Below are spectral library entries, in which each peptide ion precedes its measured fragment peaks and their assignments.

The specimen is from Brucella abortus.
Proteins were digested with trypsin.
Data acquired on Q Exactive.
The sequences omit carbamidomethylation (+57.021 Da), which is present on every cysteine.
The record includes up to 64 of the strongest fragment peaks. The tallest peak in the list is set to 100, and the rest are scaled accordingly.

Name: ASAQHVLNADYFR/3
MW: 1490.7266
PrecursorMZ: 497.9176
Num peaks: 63
120.082 40 immonium F
129.102 35
130.087 28
131.082 44 a2
136.076 30 immonium Y
141.066 8 b2-H2O
147.113 10
152.057 39
158.093 10 y1-NH3
159.077 17 b2
167.082 10
173.092 10
175.119 89 y1
183.150 10
186.088 13 int. NA
209.140 13 int. HV-CO
211.144 12
231.114 17
237.136 14 int. HV
252.133 13
272.171 12
291.192 9
291.693 27
305.160 15 y2-NH3
306.029 9
322.188 12 y2
337.162 27 int. AQH
371.242 12
375.199 30
379.241 9
424.194 9 int. SAQH
436.232 10 int. AQHV
439.153 14
475.259 12
475.767 18
484.324 27
485.262 100
486.255 14
490.228 33
495.231 17 b5
523.261 14
538.225 40
567.789 13 y9++
581.373 41
587.247 10
594.299 14 b6
600.280 38 y4
604.270 49
622.403 11
623.315 10
637.293 33
671.315 35 y5
734.337 10
768.325 12 y6-NH3
785.357 56 y6
822.454 10
849.428 10
881.412 15 y7-NH3
882.399 9
898.440 80 y7
899.455 16
997.511 50 y8
1134.574 27 y9
Certainty: secure

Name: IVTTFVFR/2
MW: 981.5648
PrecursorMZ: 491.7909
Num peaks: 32
120.081 6 immonium F
130.086 1
136.062 3
152.057 3
158.093 3 y1-NH3
173.129 1 int. VT-CO
175.121 9 y1
185.162 59
186.169 2
201.125 1 int. VT
213.160 16 b2
219.148 1 int. FV-CO
247.145 2 int. FV
305.162 7 y2-NH3
322.187 4 y2
332.160 5 int. TTF-H2O
350.172 4 int. TTF
354.696 1
404.229 3 y3-NH3
421.255 8 y3
426.743 1
449.240 2 int. VTTF
551.303 1 y4-NH3
568.326 15 y4
669.372 19 y5
726.396 7
734.403 4
752.408 3 y6-H2O
770.421 100 y6
780.398 5
851.475 5 y7-H2O
869.488 16 y7
Certainty: secure

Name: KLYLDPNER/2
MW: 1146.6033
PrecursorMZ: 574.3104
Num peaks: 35
129.098 63
130.087 2
136.076 10 immonium Y
146.093 3
147.114 3
167.083 3
175.119 10 y1
186.088 8
197.166 8
212.103 3 int. PN
213.431 4
216.135 3
224.177 2 b2-H2O
234.145 14
242.187 3 b2
247.145 2
249.161 3
257.125 10
276.167 4
326.747 2
364.186 6
387.239 2 b3-H2O
397.209 14
498.231 3 y4-NH3
515.259 100 y4
560.273 21
630.283 11 y5
633.348 2
659.339 8
743.370 15 y6
760.392 17
873.418 2
891.432 13
906.433 47 y7
1019.517 28 y8
Certainty: secure

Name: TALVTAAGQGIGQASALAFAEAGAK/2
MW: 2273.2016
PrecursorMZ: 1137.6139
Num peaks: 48
128.954 4
173.092 27 b2
241.154 6
257.124 5 int. AGQ
275.172 15 y3
286.176 51 b3
327.167 6
346.210 26 y4
357.254 7
367.233 5 b4-H2O
382.218 4
385.245 15 b4
440.251 22
475.252 22 y5
497.276 6
511.289 7
529.294 4
539.318 24 b6-H2O
546.290 37 y6
557.330 18 b6
599.320 6
610.357 6 b7-H2O
628.368 13 b7
685.383 4 b8
693.361 35 y7
764.395 36 y8
813.439 6 b9
870.470 16 b10
877.475 20 y9
948.514 17 y10
983.552 6 b11
1035.551 32 y11
1106.592 44 y12
1234.646 6 y13
1291.663 100 y14
1404.740 17 y15
1461.765 61 y16
1572.801 6 y17-NH3
1573.812 7 y17-NH3 isotope
1589.817 7 y17
1629.836 7 y18-NH3
1646.859 58 y18
1647.330 6
1717.898 33 y19
1719.838 5
1788.930 7 y20
1789.930 16
1889.970 17 y21
Certainty: secure

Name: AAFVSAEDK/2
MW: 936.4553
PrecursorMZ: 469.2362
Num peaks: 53
120.081 100 immonium F
129.103 9 y1-H2O
130.087 2 y1-NH3
131.082 4 int. SA-CO
136.076 2
143.082 14 b2
147.113 11 y1
159.077 7 int. SA
169.133 2
172.072 2
173.055 2
175.119 8
187.144 1
190.083 2
191.118 5
201.087 1 int. AE
213.166 4
217.137 6
219.148 37 int. FV-CO
226.119 2
233.133 3
240.135 5 int. VSA-H2O
244.129 2 y2-H2O
245.122 10
247.144 9 int. FV
258.145 2 int. VSA
262.140 27 y2
273.120 2
275.173 1
283.106 1
288.120 4 int. SAE
290.149 15 b3
301.113 2
316.141 3
334.176 2 int. FVS
373.172 9 y3-H2O
391.184 10 y3
403.145 6 int. SAED
453.209 8
462.219 11 y4
502.215 2
531.239 2 y5-H2O
549.252 81 y5
566.294 7
629.318 2
630.316 4 y6-H2O
637.329 10
648.322 40 y6
655.336 4
749.352 1
795.389 28 y7
824.391 2
866.422 6 y8
Certainty: secure